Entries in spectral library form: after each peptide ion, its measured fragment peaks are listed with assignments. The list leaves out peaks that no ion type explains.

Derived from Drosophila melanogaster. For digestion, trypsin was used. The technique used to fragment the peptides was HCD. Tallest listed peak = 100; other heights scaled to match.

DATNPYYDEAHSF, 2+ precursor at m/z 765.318
110.072 100 Imm-H
136.076 34 Imm-Y
159.077 60 a2
187.072 72 b2
253.119 8 y2
270.110 68 b3-18
288.120 35 b3
372.169 12 y3-18
384.153 26 b4-18
390.180 44 y3
424.188 8 int PYY
461.215 11 y4
539.216 15 int PYYD
564.739 15 y9^2
590.260 12 y5
645.255 9 b6-17
668.261 13 int PYYDE
705.286 27 y6
739.294 15 int PYYDEA
850.339 10 y7-18
868.350 35 y7
1031.423 24 y8
1110.455 18 y9-18
1128.469 97 y9
Confidence: near certain, 99%

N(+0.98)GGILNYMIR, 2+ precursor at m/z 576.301
104.054 10 Imm-M
136.076 49 Imm-Y
173.057 11 b2
175.120 36 y1
230.078 39 b3
315.168 28 a4
343.162 14 b4
419.243 11 y3
582.309 24 y4
696.353 59 y5
809.437 100 y6
Confidence: near certain, 98%

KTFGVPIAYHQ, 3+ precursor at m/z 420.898
101.072 21 Imm-Q
110.072 100 Imm-H
120.082 63 Imm-F
130.050 17 y1-17
136.076 71 Imm-Y
147.077 24 y1
230.151 16 b2
266.126 10 y2-18
282.183 11 int PIA
284.136 88 y2
306.145 13 int TFG
364.690 11 y6^2
372.168 42 int AYH
377.220 9 b3
434.242 37 b4
447.200 27 y3
505.317 22 a5
515.299 19 b5-18
518.239 68 y4
533.310 100 b5
582.307 10 int PIAYH
728.376 20 y6
Confidence: near certain, 99%

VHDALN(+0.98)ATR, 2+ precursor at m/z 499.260
110.072 71 Imm-H
112.088 5 Imm-R-17
158.093 4 y1-17
175.120 20 y1
209.140 21 a2
237.136 64 b2
253.094 14 int HD
276.168 4 y2
347.204 20 y3
352.163 13 b3
423.200 4 b4
445.207 4 y4-17
449.724 26 y8^2
462.232 11 y4
575.317 10 y5
646.355 33 y6
743.373 4 y7-18
761.382 100 y7
Confidence: near certain, 99%